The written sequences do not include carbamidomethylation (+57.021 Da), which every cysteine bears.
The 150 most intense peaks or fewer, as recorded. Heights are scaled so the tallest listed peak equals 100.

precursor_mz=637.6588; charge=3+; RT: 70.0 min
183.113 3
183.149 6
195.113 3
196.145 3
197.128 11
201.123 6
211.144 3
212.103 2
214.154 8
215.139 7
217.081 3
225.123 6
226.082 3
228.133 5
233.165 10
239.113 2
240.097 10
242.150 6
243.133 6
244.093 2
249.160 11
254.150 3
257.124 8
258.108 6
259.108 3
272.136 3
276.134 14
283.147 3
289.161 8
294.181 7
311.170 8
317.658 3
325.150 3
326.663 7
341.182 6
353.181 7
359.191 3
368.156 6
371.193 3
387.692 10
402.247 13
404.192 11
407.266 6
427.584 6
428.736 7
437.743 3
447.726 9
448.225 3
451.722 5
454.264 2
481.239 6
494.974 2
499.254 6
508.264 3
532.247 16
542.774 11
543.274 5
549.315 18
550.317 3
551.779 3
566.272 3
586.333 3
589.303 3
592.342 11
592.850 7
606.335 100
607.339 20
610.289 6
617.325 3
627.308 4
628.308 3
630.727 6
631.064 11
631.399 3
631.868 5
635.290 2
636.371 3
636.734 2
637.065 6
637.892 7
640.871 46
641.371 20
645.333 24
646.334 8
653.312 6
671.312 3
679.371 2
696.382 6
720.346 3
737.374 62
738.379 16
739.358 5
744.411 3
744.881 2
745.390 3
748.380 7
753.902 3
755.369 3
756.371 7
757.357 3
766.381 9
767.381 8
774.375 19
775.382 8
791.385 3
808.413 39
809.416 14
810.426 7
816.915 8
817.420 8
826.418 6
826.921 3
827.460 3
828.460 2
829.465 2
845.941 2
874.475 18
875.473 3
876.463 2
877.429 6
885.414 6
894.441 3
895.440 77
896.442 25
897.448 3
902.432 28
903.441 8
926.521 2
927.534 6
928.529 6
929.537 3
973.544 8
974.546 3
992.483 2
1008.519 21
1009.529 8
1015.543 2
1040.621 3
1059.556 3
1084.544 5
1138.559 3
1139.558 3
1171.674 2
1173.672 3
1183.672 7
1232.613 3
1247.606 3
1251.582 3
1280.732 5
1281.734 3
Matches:
  FQQQLEQLSAMGFLNR at M+1, 0.90
Chemical formula: C84H132N24O25S
Calculated mass: 1908.9516 Da
Intensity explained: 56%
Measured neutral mass: 1909.955 Da (M+1 peak)
Residues the ladder does not order: F1-Q2, N15-R16
Identified fragments:
internal-LS-H2O 183.113
internal-LS 201.123
internal-QL-CO 214.154
internal-LE-CO 215.139
internal-LE-H2O 225.123
internal-LN 228.133
internal-EQ-H2O 240.097
internal-QL 242.150
internal-LE 243.133
internal-QQ 257.124
internal-EQ 258.108
internal-EQ M+1 259.108
y2-NH3 272.136
b2 276.134
y2 289.161
internal-QLE-H2O 353.181
internal-QLE 371.193
y3 402.247
b3 404.192
b4 532.247
y4 549.315
y4 M+1 550.317
y5-NH3 589.303
y5 606.335
y5 M+1 607.339
b5 645.333
b5 M+1 646.334
y6-NH3 720.346
y6 737.374
y6 M+1 738.379
y13-H2O++ 744.881
b6-H2O 756.371
b6-NH3 757.357
b6 774.375
b6 M+1 775.382
y7-NH3 791.385
y7 808.413
y7 M+1 809.416
y7 M+2 810.426
y8-H2O 877.429
b7-NH3 885.414
y8 895.440
y8 M+1 896.442
y8 M+2 897.448
b7 902.432
b7 M+1 903.441
y9 1008.519
y9 M+1 1009.529
b9-H2O 1084.544
y11-H2O 1247.606

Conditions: Sample: Homo sapiens. Recorded for this sample: material: cell lysate tryptic digest; method: 1D RP UHPLC-MS/MS, 90 min gradient. Proteins were subjected to digestion with trypsin. The method of fragmentation was HCD.